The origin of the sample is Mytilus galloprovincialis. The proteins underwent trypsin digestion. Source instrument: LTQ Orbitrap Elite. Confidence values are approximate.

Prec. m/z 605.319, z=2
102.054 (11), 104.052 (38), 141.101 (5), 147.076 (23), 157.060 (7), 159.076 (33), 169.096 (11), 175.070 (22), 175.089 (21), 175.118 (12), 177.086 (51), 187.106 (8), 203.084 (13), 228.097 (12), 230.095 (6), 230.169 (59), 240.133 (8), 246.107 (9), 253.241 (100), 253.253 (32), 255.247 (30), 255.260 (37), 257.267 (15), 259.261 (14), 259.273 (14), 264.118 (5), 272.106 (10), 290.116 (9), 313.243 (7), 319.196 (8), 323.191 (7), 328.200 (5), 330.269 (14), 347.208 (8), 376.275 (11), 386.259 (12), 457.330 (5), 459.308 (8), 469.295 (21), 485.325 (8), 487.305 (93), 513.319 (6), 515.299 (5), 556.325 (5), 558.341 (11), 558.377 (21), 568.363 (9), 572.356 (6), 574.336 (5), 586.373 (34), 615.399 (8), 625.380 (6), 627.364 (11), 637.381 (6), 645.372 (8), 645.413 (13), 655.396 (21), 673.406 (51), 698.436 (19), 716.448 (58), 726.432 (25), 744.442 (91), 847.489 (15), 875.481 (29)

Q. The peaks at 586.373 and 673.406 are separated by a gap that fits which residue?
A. Between the peaks lies a gap of 87.033, matching serine (S), for which the residue mass is 87.032.

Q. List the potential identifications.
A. EK[TMT6plex]VSAMASSA (99%)

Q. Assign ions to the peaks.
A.
177.086,y2
264.118,y3
487.305,b2
586.373,b3
673.406,b4
744.442,b5
875.481,b6
159.076,y2-18
246.107,y3-18
469.295,b2-18
568.363,b3-18
655.396,b4-18
726.432,b5-18
102.054,a1
459.308,a2
558.377,a3
645.413,a4
716.448,a5
847.489,a6
147.076,SS-28 internal
157.060,SS-18 internal
169.096,VS-18 internal
175.070,SS internal
175.089,AM-28 internal
187.106,VS internal
203.084,AM internal
272.106,SAM-18 internal
290.116,SAM internal
457.330,K[TMT6plex]V internal
615.399,K[TMT6plex]VSA internal
104.052,imm M
230.169,whole tag

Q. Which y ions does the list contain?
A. y2 and y3.

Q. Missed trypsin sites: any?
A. 1, C-terminal to K2.

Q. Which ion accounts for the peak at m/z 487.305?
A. At m/z 487.305: b2, corresponding to the first 2 residues (EK), charge 1+.